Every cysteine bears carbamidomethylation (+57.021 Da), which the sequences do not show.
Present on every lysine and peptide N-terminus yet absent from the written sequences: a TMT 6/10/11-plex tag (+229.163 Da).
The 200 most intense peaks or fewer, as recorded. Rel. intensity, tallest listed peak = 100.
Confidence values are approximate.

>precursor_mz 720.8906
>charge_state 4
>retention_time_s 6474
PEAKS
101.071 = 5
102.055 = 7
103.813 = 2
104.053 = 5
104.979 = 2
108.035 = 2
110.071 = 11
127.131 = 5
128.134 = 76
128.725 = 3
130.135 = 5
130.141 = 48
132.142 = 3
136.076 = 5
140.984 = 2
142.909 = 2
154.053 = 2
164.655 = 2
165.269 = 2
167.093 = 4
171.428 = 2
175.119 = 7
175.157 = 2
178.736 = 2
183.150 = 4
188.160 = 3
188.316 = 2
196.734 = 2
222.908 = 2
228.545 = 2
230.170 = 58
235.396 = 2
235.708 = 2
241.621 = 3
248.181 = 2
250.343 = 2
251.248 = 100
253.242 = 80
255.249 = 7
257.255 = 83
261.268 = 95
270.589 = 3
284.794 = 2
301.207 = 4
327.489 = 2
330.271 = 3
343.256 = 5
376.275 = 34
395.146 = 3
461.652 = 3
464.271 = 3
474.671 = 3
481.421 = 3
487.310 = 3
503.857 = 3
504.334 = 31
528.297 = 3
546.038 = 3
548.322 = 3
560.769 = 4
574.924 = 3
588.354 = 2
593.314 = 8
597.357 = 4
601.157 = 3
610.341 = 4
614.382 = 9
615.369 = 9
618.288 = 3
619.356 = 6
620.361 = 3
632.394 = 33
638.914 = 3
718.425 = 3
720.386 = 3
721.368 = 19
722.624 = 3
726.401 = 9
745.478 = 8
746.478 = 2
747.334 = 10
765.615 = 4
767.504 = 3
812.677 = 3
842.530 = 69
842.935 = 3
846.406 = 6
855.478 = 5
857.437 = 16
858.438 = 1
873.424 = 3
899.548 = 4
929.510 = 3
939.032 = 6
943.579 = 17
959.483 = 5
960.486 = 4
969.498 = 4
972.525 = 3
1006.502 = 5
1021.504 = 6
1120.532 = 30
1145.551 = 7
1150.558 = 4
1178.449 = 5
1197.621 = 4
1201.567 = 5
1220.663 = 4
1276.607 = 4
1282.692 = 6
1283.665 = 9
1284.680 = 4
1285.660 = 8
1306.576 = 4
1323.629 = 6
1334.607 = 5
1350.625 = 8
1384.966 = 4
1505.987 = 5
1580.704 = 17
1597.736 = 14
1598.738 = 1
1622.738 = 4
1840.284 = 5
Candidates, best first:
1) IRDEMMDTETEKTPLQQK | firm
Mods: only the fixed ones
Chemical formula: C114[13C]12H213N28[15N]3O40S2
Error: -0.3 ppm
Backbone bonds with an ion: 11 of 17
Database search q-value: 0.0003
From protein: Calcium-transporting ATPase (MGAL_10B034809, A0A8B6G4E0)
Location: 235-252
Species: Mytilus galloprovincialis
Measured neutral mass: 2879.533 Da
Order not shown by the fragments: R2-D3, E4-D7, T8-E9, T10-E11
Labelled peaks: 101.071 -> Imm-Q; 102.055 -> Imm-E; 104.053 -> Imm-M; 127.131 -> reporter ion; 128.134 -> reporter ion; 130.135 -> reporter ion; 130.141 -> reporter ion; 230.170 -> tag ion; 343.256 -> b1; 376.275 -> y1; 487.310 -> y2-NH3; 504.334 -> y2; 560.769 -> b7(2+); 588.354 -> internal TEK; 597.357 -> b3-NH3; 614.382 -> b3; 615.369 -> y3-NH3; 632.394 -> y3; 726.401 -> b4-NH3; 745.478 -> y4; 746.478 -> y4 isotope; 842.530 -> y5; 857.437 -> b5-NH3; 858.438 -> b5-NH3 isotope; 929.510 -> y12-H2O(2+); 943.579 -> y6; 969.498 -> b12(2+); 1120.532 -> b7; 1350.625 -> b9; 1580.704 -> b11

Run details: The sample was obtained from Mytilus galloprovincialis. Sample conditions: run type: fraction series; material: gills; mixed conditions: control, solvent control (acetone) and TDCPP 10 µg/L at 7 and 28 days; extract: high pH reversed-phase peptide fraction; fraction: fraction 4. Enzymatic digestion was performed using trypsin. Mass spectrometer: LTQ Orbitrap Elite.